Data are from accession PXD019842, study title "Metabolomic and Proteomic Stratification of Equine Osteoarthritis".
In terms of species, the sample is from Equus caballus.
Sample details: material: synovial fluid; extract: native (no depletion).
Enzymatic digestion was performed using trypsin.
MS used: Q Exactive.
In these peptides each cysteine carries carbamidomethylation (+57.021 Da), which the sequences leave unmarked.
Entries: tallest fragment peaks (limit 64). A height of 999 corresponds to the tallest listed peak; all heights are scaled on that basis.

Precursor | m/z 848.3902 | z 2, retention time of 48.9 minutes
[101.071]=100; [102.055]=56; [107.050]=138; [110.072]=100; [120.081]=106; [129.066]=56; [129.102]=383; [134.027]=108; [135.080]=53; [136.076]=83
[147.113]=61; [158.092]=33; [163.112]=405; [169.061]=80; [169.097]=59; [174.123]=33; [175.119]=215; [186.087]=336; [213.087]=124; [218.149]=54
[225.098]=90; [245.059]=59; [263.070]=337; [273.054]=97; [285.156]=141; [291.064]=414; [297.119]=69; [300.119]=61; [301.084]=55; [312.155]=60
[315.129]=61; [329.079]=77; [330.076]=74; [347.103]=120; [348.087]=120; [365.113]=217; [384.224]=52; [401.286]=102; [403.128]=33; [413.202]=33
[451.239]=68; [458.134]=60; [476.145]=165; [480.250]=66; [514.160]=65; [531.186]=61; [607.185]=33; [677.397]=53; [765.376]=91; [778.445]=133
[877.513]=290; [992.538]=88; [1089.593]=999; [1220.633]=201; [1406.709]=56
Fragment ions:
175.119 y1
401.286 y3
677.397 y5
778.445 y6
877.513 y7
992.538 y8
1089.593 y9
1220.633 y10
1406.709 y12
347.103 b3
476.145 b4
607.185 b5
158.092 y1-NH3
458.134 b4-H2O
312.155 int PDV
413.202 int PDVT
102.055 immonium E
120.081 immonium F
Matches: {"CEGQ(deam)MPDVTFELLR": "more likely than not"}